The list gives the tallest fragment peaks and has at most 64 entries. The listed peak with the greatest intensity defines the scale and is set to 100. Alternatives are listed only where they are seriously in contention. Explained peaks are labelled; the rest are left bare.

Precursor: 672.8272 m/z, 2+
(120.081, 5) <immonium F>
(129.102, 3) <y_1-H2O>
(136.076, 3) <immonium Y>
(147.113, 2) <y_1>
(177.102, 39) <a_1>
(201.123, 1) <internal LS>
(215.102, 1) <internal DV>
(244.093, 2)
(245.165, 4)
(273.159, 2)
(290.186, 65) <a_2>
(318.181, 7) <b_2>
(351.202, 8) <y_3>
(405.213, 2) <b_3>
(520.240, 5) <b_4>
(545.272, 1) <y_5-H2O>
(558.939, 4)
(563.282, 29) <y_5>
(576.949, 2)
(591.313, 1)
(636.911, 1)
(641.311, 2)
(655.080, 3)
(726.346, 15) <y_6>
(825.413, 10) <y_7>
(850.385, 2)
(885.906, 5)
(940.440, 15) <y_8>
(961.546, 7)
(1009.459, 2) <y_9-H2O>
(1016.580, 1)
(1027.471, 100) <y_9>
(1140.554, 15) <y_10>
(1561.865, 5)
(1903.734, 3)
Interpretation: (cam)-FLSDVYPDGFK, moderate, 80%
Precursor neutral mass: 1343.640 Da

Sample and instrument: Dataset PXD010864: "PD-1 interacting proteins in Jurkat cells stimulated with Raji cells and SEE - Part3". The origin of the sample is Homo sapiens. Affinity purification-mass spectrometry of Twin-Strep-tagged PD-1 expressed in Jurkat T cells to define the PD-1 interactome after contact with Raji B cells, with or without PD-L1 and the superantigen SEE. Cells were lysed before or 2 and 5 min after contact, with untagged PD-1 Jurkat cells as specificity controls, in three biological replicates. The runs here are peak lists from data-dependent runs used for spectral library building. Sample details: strain: Jurkat T cells with Raji B cells; material: cell lysate; extract: Strep-Tactin affinity purification of PD-1 complexes. Digestion was done with trypsin. Spectra were acquired on Orbitrap Fusion Lumos. Multiply charged fragments may be listed at their singly charged m/z, since the data were charge-deconvoluted.